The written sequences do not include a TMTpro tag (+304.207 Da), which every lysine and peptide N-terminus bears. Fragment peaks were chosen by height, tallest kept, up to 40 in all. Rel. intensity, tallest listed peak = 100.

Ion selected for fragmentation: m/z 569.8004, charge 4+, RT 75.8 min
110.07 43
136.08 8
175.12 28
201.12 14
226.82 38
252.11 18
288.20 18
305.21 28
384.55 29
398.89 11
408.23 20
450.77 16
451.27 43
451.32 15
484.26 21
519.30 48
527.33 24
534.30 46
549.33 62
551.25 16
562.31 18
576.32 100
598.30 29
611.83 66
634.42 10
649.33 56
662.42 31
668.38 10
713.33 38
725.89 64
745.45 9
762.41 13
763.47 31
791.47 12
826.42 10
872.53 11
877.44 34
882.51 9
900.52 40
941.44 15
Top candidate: PFITHHNALDLDM[+15.9949]YLR
Estimated confidence: 0.99
Close rivals: nothing close
Precursor mass error: -0.8 ppm | Backbone bonds with an ion: 14 of 15 | Neutral mass: 2275.172 Da
Annotation:
175.12,y1
288.20,y2
451.27,y3
598.30,y4
713.33,y5
826.42,y6
941.44,y7
549.33,b2
662.42,b3
763.47,b4
900.52,b5
450.77,b5 2+
519.30,b6 2+
576.32,b7 2+
384.55,b7 3+
611.83,b8 2+
408.23,b8 3+
668.38,b9 2+
725.89,b10 2+
484.26,b10 3+
534.30,y4-CH4SO
649.33,y5-CH4SO
762.41,y6-CH4SO
877.44,y7-CH4SO
745.45,b4-H2O
882.51,b5-H2O
634.42,a3
872.53,a5
252.11,internal HN
110.07,imm H
136.08,imm Y
305.21,cleaved tag

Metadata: Digestion protease: trypsin. The measurements were made on Orbitrap Fusion Lumos.